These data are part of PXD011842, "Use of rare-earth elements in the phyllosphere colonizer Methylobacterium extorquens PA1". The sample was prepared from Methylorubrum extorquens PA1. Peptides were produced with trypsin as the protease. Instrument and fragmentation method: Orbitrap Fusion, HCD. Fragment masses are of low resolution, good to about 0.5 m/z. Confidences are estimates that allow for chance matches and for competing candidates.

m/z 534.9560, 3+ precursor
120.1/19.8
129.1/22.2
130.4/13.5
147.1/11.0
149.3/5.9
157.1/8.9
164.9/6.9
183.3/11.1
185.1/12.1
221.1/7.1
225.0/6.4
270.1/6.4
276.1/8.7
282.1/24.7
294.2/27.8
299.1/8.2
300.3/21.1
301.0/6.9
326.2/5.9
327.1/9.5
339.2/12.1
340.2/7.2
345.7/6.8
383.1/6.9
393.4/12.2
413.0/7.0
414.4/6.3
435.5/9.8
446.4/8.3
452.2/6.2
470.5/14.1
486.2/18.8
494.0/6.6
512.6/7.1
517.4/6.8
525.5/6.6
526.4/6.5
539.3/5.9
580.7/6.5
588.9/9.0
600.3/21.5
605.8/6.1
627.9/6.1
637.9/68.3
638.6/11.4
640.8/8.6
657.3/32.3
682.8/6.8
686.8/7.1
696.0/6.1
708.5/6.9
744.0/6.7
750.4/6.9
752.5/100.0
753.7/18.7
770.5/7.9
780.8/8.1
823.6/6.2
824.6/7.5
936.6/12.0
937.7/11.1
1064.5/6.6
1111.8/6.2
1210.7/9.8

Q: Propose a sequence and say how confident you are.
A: VGGDPLKLDWEVFK
Confidence: 0.99

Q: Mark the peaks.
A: 120.1 (F immonium); 129.1 (a2 or y1-H2O); 147.1 (y1); 157.1 (b2); 294.2 (y2); 393.4 (y3); 539.3 (b6); 637.9 (y10^2); 708.5 (y5); 752.5 (y13^2); 780.8 (b8); 823.6 (y6); 936.6 (y7); 1210.7 (b11)